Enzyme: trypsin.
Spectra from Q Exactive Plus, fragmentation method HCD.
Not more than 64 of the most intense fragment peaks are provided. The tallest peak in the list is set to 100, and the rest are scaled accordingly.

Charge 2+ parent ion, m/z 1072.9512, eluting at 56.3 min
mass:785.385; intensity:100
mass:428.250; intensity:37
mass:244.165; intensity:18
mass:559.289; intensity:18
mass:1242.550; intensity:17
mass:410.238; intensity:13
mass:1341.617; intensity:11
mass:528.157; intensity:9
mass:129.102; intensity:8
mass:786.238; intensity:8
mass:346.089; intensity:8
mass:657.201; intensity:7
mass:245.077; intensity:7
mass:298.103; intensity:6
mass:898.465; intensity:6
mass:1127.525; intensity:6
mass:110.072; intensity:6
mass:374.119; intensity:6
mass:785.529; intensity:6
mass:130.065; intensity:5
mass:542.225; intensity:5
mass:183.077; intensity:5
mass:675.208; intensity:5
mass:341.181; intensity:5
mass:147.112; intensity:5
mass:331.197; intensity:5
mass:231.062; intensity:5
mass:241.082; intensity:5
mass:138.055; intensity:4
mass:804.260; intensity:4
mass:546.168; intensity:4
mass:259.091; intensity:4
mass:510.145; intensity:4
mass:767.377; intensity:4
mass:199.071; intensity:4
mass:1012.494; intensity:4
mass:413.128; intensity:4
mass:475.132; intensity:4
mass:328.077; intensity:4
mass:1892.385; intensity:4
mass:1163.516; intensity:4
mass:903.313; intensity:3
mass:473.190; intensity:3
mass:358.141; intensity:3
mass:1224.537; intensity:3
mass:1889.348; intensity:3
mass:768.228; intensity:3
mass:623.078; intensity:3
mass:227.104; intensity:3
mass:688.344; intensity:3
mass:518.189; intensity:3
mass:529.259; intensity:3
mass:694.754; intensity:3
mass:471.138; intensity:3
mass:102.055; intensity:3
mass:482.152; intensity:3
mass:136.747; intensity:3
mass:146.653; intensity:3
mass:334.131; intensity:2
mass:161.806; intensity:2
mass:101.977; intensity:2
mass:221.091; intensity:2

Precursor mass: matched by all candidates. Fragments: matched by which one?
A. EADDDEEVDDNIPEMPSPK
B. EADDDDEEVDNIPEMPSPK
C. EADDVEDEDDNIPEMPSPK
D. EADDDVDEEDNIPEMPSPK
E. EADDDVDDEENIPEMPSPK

Option A.

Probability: 99%
Fragment matches: 785.385 is y7, 428.250 is y4, 244.165 is y2, 559.289 is y5, 1242.550 is y11, 410.238 is y4-H2O, 1341.617 is y12, 528.157 is b5-H2O, 129.102 is y1-H2O, 786.238 is b7-H2O, 346.089 is int(DDD), 657.201 is b6-H2O, 245.077 is int(DE), 298.103 is b3-H2O, 898.465 is y8, 1127.525 is y10, 374.119 is int(DEE), 542.225 is int(PEMPS), 183.077 is b2-H2O, 675.208 is b6, 147.112 is y1, 331.197 is y3, 231.062 is int(DD), 241.082 is int(EE-H2O), 804.260 is b7, 546.168 is b5, 259.091 is int(EE), 767.377 is y7-H2O, 1012.494 is y9, 413.128 is b4-H2O, 475.132 is int(DDDE), 903.313 is b8, 473.190 is int(DEEV), 358.141 is int(PEM), 1224.537 is y11-H2O, 227.104 is int(PE), 688.344 is y6, 102.055 is a1